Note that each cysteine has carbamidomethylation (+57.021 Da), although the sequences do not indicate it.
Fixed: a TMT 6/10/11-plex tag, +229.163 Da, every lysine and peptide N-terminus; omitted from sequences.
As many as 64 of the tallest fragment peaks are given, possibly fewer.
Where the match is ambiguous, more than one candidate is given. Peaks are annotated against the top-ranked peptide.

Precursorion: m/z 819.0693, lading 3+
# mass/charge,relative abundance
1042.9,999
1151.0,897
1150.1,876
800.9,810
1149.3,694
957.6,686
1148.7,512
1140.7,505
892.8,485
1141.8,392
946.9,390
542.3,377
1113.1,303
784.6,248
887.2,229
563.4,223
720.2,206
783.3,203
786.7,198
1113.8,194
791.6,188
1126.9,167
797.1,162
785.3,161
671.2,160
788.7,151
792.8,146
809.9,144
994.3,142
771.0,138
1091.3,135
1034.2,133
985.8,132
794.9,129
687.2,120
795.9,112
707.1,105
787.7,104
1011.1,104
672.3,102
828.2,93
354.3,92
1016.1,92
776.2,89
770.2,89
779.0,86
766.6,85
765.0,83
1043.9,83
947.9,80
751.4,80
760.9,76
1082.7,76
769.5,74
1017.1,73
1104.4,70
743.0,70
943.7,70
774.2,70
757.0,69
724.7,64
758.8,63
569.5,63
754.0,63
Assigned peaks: y5 at 542.3; y6 +E at 671.2; y8 +SE at 887.2; y10(2+) +KE at 687.2; y11(2+) +Q at 751.4; y12(2+) +S at 794.9; y15(2+) +GSC at 946.9; b3 +GFE at 563.4; b5 +GS at 707.1; b9(2+) at 720.2; b10(2+) +E at 785.3; b11(2+) +S at 828.2; b12(2+) +E at 892.8; b13(2+) +E at 957.6; b14(2+) +G at 985.8; b15(2+) +N at 1042.9; b16(2+) +P at 1091.3; b17(2+) +V at 1140.7; y7-NH3 at 783.3; b15-H2O(2+) at 1034.2; b5(2+) or y3-NH3 at 354.3
Top candidate: GFEGSCSQKESEEGNPVR
ID confidence: 99%
Could also be: none
Formula: C96[13C]8H165N27[15N]2O37S
Explained intensity: 40%
Cleavages seen: 14 of 17
From protein: 17S U2 SnRNP complex component HTATSF1 (HTATSF1, O43719)
Location: 475-492
Organism: Homo sapiens
Observed mass: 2454.186 Da

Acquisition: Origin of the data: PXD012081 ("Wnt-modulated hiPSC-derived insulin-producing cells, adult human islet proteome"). The sample was taken from Homo sapiens. Sample details: run type: fraction series; material: hiPSC-derived pancreatic endocrine cells and adult pancreatic islets (mixed in TMT pool); extract: basic pH reversed-phase peptide fraction. Proteins were cut into peptides with trypsin. These are CID spectra acquired on Orbitrap Fusion. MS2 resolution: low (0.5 m/z tolerance).